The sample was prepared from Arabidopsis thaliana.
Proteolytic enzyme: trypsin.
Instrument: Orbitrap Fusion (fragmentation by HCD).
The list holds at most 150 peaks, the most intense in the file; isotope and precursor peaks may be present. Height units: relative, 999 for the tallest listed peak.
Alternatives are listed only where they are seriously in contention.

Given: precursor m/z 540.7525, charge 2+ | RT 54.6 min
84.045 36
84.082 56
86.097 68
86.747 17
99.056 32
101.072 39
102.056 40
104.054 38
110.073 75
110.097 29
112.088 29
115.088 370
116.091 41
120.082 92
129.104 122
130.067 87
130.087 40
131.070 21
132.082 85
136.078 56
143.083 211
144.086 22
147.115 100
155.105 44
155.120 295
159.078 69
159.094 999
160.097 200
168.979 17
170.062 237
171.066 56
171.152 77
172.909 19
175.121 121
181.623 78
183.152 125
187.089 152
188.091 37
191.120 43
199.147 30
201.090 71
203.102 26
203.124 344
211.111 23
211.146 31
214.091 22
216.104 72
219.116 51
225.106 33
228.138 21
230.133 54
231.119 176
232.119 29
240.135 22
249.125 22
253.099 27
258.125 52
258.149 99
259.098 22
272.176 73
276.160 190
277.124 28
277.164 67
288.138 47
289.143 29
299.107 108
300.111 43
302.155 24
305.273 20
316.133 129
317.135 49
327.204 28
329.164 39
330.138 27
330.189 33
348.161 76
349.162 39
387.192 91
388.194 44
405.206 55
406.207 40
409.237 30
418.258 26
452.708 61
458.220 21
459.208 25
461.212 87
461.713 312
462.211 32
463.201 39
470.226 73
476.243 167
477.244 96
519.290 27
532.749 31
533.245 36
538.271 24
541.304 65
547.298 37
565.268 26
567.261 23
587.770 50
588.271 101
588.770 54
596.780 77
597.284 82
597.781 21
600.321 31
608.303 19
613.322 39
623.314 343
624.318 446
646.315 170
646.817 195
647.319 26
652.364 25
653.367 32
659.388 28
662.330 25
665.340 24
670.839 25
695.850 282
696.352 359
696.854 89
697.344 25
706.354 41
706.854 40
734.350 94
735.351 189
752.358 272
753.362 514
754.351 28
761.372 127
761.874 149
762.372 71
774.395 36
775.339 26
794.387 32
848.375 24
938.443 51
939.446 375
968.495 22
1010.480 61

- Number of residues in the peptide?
  Its length is 9 residues.

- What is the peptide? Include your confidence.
  AAWEFAEEK
Probability correct: 99%

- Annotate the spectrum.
  E-H2O immonium = 84.045 | K-NH3 immonium = 84.082 | E immonium = 102.056 | a2 = 115.088 | a2 iso1 = 116.091 | F immonium = 120.082 | y1-H2O = 129.104 | y1-NH3 = 130.087 | b2 = 143.083 | b2 iso1 = 144.086 | y1 = 147.115 | W immonium = 159.094 | W immonium iso1 = 160.097 | y2-H2O = 258.149 | y2 = 276.160 | y2 iso1 = 277.164 | b3 = 329.164 | AEE internal = 330.138 | EFA internal = 348.161 | EFA internal iso1 = 349.162 | y3-H2O = 387.192 | y3-H2O iso1 = 388.194 | y3 = 405.206 | y7-NH3^2+ = 461.212 | y4 = 476.243 | y4 iso1 = 477.244 | y5 = 623.314 | y6-H2O = 734.350 | y6 = 752.358 | y7 = 938.443

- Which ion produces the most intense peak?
  The m/z 159.094 peak is W immonium, meaning the immonium ion of tryptophan.